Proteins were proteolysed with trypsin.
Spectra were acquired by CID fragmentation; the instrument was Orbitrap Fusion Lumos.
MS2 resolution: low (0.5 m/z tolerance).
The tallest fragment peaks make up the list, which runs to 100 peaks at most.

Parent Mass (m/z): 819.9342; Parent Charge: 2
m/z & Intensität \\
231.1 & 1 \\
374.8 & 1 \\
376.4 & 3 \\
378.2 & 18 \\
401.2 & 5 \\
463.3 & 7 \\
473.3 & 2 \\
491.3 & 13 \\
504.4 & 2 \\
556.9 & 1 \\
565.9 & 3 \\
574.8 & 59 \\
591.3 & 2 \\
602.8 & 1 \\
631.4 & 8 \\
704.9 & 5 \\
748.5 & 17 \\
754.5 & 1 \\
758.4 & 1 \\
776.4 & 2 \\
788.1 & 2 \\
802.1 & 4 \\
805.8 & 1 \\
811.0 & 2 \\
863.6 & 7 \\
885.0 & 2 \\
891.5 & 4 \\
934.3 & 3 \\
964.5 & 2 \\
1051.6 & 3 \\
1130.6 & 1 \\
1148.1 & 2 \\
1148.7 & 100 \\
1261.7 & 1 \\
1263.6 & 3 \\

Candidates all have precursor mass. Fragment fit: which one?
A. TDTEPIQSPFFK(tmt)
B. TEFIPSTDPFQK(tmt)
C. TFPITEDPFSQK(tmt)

Answer: B, TEFIPSTDPFQK(tmt). b and y ions with a match: 2 for A, 17 for B and 4 for C.

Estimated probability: 99%
Ion assignments: b2 (231.1), y1 (376.4), b3 (378.2), a4 (463.3), b4 (491.3), y2 (504.4), y8-H2O++ (565.9), y8++ (574.8), y9++ (631.4), y10++ (704.9), y4 (748.5), b7-H2O (758.4), b7 (776.4), y5 (863.6), b8 (891.5), y6 (964.5), y7 (1051.6), y8-H2O (1130.6), y8 (1148.7), b11 (1263.6)